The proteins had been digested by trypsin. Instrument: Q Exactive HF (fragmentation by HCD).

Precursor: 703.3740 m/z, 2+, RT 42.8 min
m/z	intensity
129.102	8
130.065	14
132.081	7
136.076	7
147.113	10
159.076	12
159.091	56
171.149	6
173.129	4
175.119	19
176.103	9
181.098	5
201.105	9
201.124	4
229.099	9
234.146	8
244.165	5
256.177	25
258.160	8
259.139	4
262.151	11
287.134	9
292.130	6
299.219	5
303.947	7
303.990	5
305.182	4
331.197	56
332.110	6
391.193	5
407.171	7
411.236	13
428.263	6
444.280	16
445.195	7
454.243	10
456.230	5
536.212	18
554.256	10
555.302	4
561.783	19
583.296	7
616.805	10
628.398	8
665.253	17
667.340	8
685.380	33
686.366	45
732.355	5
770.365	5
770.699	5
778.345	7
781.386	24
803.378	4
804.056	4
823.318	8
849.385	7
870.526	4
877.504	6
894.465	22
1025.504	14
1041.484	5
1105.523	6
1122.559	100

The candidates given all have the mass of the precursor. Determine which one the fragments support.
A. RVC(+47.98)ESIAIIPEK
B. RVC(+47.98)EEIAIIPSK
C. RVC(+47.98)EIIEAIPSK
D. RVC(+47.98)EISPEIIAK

Answer: B, RVC(+47.98)EEIAIIPSK. The number of matched b and y ions is 5 for A, 12 for B, 8 for C and 5 for D.

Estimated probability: 0.90
Ions assigned: 331.197 -> y3; 256.177 -> b2; 536.212 -> b4; 665.253 -> b5; 444.280 -> y4; 616.805 -> y11-NH3++; 147.113 -> y1; 129.102 -> y1-H2O; 628.398 -> y6; 234.146 -> y2; 849.385 -> b7; 407.171 -> b3; 778.345 -> b6; 870.526 -> y8